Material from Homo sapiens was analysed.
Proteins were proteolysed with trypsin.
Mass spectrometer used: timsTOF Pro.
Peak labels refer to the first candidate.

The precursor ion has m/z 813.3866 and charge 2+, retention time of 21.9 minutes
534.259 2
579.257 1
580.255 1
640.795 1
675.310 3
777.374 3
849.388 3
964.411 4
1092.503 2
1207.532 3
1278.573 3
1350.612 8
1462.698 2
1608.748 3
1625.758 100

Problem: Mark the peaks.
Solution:
y4: 579.257
y7 +GNV: 849.388
y8 +D: 964.411
y9 +K: 1092.503
y10 +D: 1207.532
y11 +A: 1278.573
y12++ +A: 675.310
y13 +L: 1462.698
b5: 534.259
b7 +KD: 777.374
prec: 1625.758

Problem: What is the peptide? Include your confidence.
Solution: {"YLAADKDGNVTC[Propionamide]ER": 0.99}

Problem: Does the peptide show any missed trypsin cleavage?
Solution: Count: 1. Location: after K6.

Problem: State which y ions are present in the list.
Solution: y4, y7, y8, y9, y10, y11, y12 and y13.

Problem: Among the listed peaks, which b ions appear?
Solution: b5 and b7.

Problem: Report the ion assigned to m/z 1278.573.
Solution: The peak at m/z 1278.573 is y11: the last 11 residues (ADKDGNVTCER), charge 1+.